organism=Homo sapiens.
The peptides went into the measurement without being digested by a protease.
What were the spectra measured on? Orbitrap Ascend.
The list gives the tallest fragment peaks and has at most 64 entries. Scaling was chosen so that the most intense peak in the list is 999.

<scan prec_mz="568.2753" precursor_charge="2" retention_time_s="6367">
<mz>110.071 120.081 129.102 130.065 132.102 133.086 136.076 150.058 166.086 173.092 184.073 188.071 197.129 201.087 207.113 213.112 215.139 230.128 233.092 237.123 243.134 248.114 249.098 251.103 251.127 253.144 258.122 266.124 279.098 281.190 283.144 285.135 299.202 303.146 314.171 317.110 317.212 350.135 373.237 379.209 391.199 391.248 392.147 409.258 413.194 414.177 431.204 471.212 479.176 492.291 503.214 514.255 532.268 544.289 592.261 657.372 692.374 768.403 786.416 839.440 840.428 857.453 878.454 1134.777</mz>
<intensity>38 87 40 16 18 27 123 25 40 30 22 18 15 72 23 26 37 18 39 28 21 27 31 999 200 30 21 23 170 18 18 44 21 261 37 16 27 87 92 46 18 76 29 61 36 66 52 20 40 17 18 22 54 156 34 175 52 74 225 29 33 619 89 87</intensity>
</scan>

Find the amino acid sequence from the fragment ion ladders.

At charge 2+, a precursor m/z of 568.2753 gives a neutral mass of 1134.536 Da.

y ladder from the C-terminus, baseline water + proton = 19.018:
y1 166.086: +147.068 = F
y2 303.146: +137.060 = H
y3 431.204: +128.058 = Q
y4 544.289: +113.085 = L/I
y5 657.372: +113.083 = L/I
y6 786.416: +129.044 = E
y7 857.453: +71.037 = A
The gap from the last y ion to the whole peptide (MH+) is 278.09, which corresponds to possibly D + Y, or F + M, or M + M(+15.99) (order not shown)

b series, read from the N-terminus, starting from a proton (1.007):
b2 279.098: +278.091 = possibly D + Y, or F + M, or M + M(+15.99) (order not shown)
b3 350.135: +71.037 = A
b4 479.176: +129.041 = E
b5 592.261: +113.085 = L/I

Combined: <278.091>AELLQHF. These steps give only the mass of each gap. Leu and Ile weigh the same, so both are written L.

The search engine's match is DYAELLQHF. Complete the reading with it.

278.091 Da is DY, whose residues add up to 278.090.
The peptide's calculated mass is 1134.535 Da.

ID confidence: secure
Fragment assignments: 110.071: immonium H | 120.081: immonium F | 136.076: immonium Y | 166.086: y1 | 173.092: internal-AE-CO | 201.087: internal-AE | 215.139: internal-EL-CO | 243.134: internal-EL | 251.103: a2 | 266.124: internal-QH | 279.098: b2 | 285.135: y2-H2O | 303.146: y2 | 314.171: internal-AEL | 350.135: b3 | 379.209: internal-LQH | 413.194: y3-H2O | 414.177: y3-NH3 | 431.204: y3 | 479.176: b4 | 492.291: internal-LLQH | 544.289: y4 | 592.261: b5 | 657.372: y5 | 768.403: y6-H2O | 786.416: y6 | 839.440: y7-H2O | 840.428: y7-NH3 | 857.453: y7